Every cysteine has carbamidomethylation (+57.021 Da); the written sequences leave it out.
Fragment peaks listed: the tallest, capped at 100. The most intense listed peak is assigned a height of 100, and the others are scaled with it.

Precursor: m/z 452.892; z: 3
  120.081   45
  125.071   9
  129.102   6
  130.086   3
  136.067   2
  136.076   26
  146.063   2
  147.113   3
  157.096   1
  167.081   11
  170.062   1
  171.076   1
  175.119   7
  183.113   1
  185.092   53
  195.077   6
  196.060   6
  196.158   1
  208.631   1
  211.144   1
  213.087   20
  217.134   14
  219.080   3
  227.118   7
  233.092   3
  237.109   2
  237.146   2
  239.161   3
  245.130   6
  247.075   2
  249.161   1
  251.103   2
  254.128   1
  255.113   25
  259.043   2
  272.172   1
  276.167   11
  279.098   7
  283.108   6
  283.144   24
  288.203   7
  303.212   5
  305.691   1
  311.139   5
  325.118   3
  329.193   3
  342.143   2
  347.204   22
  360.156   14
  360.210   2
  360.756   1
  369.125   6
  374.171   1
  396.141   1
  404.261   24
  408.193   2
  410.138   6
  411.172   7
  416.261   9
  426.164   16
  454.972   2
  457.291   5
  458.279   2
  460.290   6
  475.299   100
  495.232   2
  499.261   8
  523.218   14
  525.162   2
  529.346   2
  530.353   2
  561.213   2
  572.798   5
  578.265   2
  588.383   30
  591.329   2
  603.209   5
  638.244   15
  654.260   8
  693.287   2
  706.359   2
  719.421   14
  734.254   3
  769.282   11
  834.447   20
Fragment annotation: 147.113: y1 +K, 303.212: y2 +R, 404.261: y3 +T, 475.299: y4 +A, 588.383: y5 +L, 719.421: y6 +M, 360.210: y6²⁺, 834.447: y7 +D, 499.261: y8²⁺ +Y, 572.798: y9²⁺ +F, 213.087: b2 +DP, 360.156: b3 +F, 523.218: b4 +Y, 638.244: b5 +D, 769.282: b6 +M, 129.102: y1-H2O, 130.086: y1-NH3, 457.291: y4-H2O, 195.077: b2-H2O, 342.143: b3-H2O, 185.092: a2, 217.134: internal PF-CO, 219.080: internal DM-CO, 245.130: internal PF, 247.075: internal DM, 251.103: internal YD-CO, 279.098: internal YD, 283.144: internal FY-CO, 311.139: internal FY, 329.193: internal ATR, 408.193: internal PFY, 410.138: internal YDM, 426.164: internal FYD, 654.260: internal PFYDM, 120.081: immonium F, 136.076: immonium Y
Assignment: DPFYDMLATRK - 0.98
PTMs: none; Formula: C61H93N15O18S; Explained intensity: 72%; Protein match: Cytohesin-3 (CYTH3, O43739); Residues: 383-393; Protein's organism: Homo sapiens

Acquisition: The material is from Homo sapiens. Protein digestion was performed with trypsin. The experiment used HCD for fragmentation.